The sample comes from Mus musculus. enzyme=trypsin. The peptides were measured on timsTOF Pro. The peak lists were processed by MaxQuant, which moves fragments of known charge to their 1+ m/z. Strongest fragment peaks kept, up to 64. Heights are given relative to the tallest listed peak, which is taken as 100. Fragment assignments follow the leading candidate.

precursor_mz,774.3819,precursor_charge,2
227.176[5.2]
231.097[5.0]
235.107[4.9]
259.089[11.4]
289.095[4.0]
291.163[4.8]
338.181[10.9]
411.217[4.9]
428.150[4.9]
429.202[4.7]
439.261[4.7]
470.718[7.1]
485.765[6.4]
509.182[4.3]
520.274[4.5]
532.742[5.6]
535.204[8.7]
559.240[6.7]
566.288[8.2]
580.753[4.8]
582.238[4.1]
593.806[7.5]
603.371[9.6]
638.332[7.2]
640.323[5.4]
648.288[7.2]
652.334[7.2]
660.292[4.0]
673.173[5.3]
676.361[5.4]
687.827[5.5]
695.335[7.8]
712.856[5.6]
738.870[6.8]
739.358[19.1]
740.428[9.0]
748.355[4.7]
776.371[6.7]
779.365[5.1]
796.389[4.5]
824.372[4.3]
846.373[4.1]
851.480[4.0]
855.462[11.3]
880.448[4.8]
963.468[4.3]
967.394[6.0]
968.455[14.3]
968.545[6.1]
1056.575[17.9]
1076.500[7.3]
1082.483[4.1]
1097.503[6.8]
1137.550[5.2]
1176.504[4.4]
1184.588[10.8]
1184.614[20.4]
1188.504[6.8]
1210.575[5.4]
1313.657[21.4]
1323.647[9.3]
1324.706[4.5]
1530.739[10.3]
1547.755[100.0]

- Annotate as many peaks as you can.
  y5 = 603.37, y6 = 740.43, y7 = 855.46, y8 = 968.55, y10 = 1184.61, y11 = 1313.66, y12++ = 738.87, b2 = 235.11, precursor = 1547.76

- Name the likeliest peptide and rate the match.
  AYEESLDHLETLK
Probability correct: 0.99